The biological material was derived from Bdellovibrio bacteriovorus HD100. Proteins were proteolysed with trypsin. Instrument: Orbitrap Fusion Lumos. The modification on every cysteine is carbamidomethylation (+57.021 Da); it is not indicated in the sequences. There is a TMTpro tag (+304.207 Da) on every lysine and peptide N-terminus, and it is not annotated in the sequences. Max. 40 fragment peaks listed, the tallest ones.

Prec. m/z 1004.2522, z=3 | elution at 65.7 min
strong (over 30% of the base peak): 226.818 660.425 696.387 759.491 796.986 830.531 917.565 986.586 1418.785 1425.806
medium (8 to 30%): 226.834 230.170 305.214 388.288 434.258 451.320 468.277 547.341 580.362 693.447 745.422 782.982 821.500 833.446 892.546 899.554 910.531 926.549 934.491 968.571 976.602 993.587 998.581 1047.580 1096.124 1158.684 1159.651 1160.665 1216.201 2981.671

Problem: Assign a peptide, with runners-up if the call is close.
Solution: YIDHTLLKPEAQTAQIEK
Confidence: confident, 99%

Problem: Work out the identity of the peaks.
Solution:
796.986: b8²⁺
696.387: b3
1418.785: y10
451.320: y1
580.362: y2
468.277: b1
305.214: cleaved tag
1160.665: b7
693.447: y3
892.546: y5
1159.651: b15²⁺
833.446: b4
993.587: y6
821.500: y4
934.491: b5
1047.580: b6
1216.201: b16²⁺
998.581: precursor-NH3³⁺

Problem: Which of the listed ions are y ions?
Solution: y1, y2, y3, y4, y5, y6 and y10.

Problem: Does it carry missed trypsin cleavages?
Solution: Zero.